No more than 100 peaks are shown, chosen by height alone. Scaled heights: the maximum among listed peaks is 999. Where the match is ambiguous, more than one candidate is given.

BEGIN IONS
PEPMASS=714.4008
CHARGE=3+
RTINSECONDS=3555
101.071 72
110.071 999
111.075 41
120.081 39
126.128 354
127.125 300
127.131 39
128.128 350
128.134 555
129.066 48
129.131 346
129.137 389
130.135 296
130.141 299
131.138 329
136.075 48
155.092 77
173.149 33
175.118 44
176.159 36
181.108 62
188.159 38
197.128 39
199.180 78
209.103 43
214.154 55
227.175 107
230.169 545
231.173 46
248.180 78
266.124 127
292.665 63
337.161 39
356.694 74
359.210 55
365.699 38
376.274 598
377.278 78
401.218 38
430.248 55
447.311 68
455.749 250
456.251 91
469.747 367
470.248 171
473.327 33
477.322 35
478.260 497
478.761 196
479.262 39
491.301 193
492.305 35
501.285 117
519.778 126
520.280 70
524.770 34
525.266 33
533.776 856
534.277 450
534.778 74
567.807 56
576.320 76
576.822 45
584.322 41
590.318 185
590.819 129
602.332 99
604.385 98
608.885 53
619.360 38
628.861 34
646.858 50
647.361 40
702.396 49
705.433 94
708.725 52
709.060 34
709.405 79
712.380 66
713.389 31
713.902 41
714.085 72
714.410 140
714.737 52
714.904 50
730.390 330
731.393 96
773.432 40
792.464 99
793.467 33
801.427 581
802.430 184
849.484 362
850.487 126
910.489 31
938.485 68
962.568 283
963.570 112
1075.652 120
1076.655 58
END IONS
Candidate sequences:
* (tmt)-EAATQAHQILGSTIDK(tmt) (prob. 99%)
Mods: a TMT 6/10/11-plex tag on the N-terminus and a TMT 6/10/11-plex tag on K16
Formula: C87[13C]8H159N23[15N]2O30
Calculated monoisotopic mass: 2140.1894 Da
Error: -4.1 ppm
Matched intensity: 80%
Bonds covered: 15 of 15
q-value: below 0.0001
Protein: Glutamine--tRNA ligase (Qars1, Q8BML9)
Observed mass: 2140.181 Da
Order taken from the database: none
Peak assignments: 101.07 [Imm-Q], 110.07 [Imm-H], 111.08 [Imm-H iso1], 126.13 [reporter], 127.13 [reporter], 127.13 [reporter], 128.13 [reporter], 128.13 [reporter], 129.13 [reporter], 129.14 [reporter], 130.14 [reporter], 130.14 [reporter], 131.14 [reporter], 181.11 [internal AH-CO], 199.18 [internal IL-CO], 209.10 [internal AH], 227.18 [internal IL], 230.17 [cleaved tag], 231.17 [cleaved tag iso1], 266.12 [internal HQ], 337.16 [internal QAH], 359.21 [b1+], 376.27 [y1+], 377.28 [y1+ iso1], 430.25 [b2+], 469.75 [b7++], 470.25 [b7++ iso1], 491.30 [y2+], 492.31 [y2+ iso1], 501.29 [b3+], 524.77 [b8-H2O++], 533.78 [b8++], 534.28 [b8++ iso1], 534.78 [b8++ iso2], 584.32 [b4-H2O+], 590.32 [b9++], 590.82 [b9++ iso1], 602.33 [b4+], 604.39 [y3+], 646.86 [b10++], 647.36 [b10++ iso1], 702.40 [a5+], 705.43 [y4+], 708.73 [prec-NH3+++], 709.06 [prec-NH3+++ iso1], 712.38 [b5-H2O+], 713.39 [b5-H2O+ iso1], 730.39 [b5+], 731.39 [b5+ iso1], 773.43 [a6+], 792.46 [y5+], 793.47 [y5+ iso1], 801.43 [b6+], 802.43 [b6+ iso1], 849.48 [y6+], 850.49 [y6+ iso1], 910.49 [a7+], 938.49 [b7+], 962.57 [y7+], 963.57 [y7+ iso1], 1075.65 [y8+], 1076.66 [y8+ iso1]

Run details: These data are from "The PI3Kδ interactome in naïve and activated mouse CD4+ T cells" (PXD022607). Sampled organism(s): Mus musculus. Sample conditions: material: CD4+ T cell blasts; extract: streptavidin affinity purification; mixed: p110δ-AviTag vs control pull-down, unstimulated vs TCR-stimulated. The peptides result from digestion with trypsin. Measured on Q Exactive Plus (HCD).